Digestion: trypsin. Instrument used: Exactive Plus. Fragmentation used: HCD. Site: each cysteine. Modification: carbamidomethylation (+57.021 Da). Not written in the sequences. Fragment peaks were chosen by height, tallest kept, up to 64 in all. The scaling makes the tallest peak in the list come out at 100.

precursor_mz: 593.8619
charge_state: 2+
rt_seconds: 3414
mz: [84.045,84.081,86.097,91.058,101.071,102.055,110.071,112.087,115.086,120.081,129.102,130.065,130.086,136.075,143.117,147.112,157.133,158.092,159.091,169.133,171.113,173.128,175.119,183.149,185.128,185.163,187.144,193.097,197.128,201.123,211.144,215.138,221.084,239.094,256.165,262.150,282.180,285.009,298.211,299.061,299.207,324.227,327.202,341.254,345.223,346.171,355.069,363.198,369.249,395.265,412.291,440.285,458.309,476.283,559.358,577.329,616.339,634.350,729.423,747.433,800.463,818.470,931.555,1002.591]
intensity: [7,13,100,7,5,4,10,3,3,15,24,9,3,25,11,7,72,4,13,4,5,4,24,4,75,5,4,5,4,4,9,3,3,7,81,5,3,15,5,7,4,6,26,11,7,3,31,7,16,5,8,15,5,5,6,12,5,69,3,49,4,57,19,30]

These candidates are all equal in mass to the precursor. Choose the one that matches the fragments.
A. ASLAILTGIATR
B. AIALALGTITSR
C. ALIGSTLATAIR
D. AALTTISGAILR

AIALALGTITSR, choice B. The number of matched b and y ions is 1 for A, 14 for B, 4 for C and 3 for D.

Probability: 99%
Fragment annotation: imm L/I (86.097), imm R-NH3 (112.087), internal-LG-CO (143.117), a2 (157.133), y1-NH3 (158.092), internal-LG (171.113), y1 (175.119), b2 (185.128), internal-TI-CO (187.144), internal-TI-H2O (197.128), internal-TI (215.138), b3 (256.165), y2 (262.150), internal-IAL (298.211), a4 (341.254), y3-NH3 (346.171), y3 (363.198), b4 (369.249), a5 (412.291), b5 (440.285), y4 (476.283), y5 (577.329), y6-H2O (616.339), y6 (634.350), y7-H2O (729.423), y7 (747.433), y8-H2O (800.463), y8 (818.470), y9 (931.555), y10 (1002.591)